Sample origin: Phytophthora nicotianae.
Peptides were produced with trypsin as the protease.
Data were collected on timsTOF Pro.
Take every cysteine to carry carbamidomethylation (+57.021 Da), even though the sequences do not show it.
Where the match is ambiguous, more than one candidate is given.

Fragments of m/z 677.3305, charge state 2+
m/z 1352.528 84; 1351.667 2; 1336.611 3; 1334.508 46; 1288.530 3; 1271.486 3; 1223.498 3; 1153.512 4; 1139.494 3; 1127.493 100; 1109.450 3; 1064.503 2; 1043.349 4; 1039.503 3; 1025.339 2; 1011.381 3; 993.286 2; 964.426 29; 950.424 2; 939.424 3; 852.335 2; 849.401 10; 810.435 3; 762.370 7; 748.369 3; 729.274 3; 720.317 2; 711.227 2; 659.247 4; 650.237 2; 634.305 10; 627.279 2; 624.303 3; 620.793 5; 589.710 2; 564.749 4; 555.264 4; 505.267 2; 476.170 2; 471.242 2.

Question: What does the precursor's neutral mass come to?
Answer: Applying (m/z − 1.00728) × 2 yields 1352.646 Da.

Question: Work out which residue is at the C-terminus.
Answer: Lysine, symbol K.

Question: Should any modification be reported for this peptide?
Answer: Yes, deamidation on N4.

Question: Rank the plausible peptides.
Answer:
* LIYN[+0.9840]SQGSVDEK - 99%

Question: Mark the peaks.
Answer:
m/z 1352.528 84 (?); 1351.667 2 (?); 1336.611 3 (?); 1334.508 46 (?); 1288.530 3 (?); 1271.486 3 (?); 1223.498 3 (?); 1153.512 4 (?); 1139.494 3 (?); 1127.493 100 (y10); 1109.450 3 (?); 1064.503 2 (?); 1043.349 4 (?); 1039.503 3 (?); 1025.339 2 (?); 1011.381 3 (?); 993.286 2 (?); 964.426 29 (y9); 950.424 2 (?); 939.424 3 (?); 852.335 2 (?); 849.401 10 (y8); 810.435 3 (?); 762.370 7 (y7); 748.369 3 (?); 729.274 3 (?); 720.317 2 (?); 711.227 2 (?); 659.247 4 (?); 650.237 2 (?); 634.305 10 (y6); 627.279 2 (?); 624.303 3 (?); 620.793 5 (y11^2); 589.710 2 (?); 564.749 4 (?); 555.264 4 (?); 505.267 2 (b4); 476.170 2 (?); 471.242 2 (?).

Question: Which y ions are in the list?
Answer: y6, y7, y8, y9, y10 and y11.

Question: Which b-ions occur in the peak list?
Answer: b4.

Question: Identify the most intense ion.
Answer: The peak at m/z 1127.493 belongs to y10, i.e. the last 10 residues (YNSQGSVDEK), charge 1+.

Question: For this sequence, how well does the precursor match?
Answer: The calculated m/z equals 677.3303; accordingly, the error equals +0.3 ppm.